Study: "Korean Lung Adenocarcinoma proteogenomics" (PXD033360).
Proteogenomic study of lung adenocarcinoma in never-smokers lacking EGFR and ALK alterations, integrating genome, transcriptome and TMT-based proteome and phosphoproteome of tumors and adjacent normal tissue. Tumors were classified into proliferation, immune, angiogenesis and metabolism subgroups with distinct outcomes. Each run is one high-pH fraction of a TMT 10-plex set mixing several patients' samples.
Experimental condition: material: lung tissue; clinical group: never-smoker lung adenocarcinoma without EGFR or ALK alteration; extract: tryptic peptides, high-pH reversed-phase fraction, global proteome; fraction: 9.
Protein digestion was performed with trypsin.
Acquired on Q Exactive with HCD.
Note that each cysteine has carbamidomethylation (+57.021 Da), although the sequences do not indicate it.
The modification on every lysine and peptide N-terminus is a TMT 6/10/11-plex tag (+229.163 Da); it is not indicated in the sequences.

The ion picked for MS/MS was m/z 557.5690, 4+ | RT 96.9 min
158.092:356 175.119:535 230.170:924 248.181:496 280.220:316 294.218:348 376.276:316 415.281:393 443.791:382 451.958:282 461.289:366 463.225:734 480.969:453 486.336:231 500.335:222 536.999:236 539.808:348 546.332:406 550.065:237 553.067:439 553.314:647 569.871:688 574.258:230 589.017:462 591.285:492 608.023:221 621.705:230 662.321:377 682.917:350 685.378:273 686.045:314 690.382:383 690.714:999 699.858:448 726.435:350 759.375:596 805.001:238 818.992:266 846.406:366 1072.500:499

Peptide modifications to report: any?
No modification to report.

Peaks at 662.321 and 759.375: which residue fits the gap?
The difference is 97.054, which corresponds to proline (P), residue mass 97.053.

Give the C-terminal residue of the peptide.
Arginine, i.e. R.

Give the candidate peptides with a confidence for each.
  KLEGIRPESPAQGSGSR | firm, 99%

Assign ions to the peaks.
175.119 = y1, 463.225 = y5, 591.285 = y6, 662.321 = y7, 759.375 = y8, 846.406 = y9, 1072.500 = y11, 699.858 = y14^2+, 294.218 = b1^2+, 415.281 = b3^2+, 443.791 = b4^2+, 500.335 = b5^2+, 461.289 = b8^3+, 818.992 = b11^2+, 546.332 = b11^3+, 589.017 = b12^3+, 608.023 = b13^3+, 158.092 = y1-NH3, 574.258 = y6-NH3, 569.871 = b6-NH3^2+, 682.917 = b8-NH3^2+, 726.435 = b9-NH3^2+, 553.067 = p-H2O^4+, 553.314 = p-NH3^4+, 230.170 = whole tag

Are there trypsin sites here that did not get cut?
1, C-terminal to K1.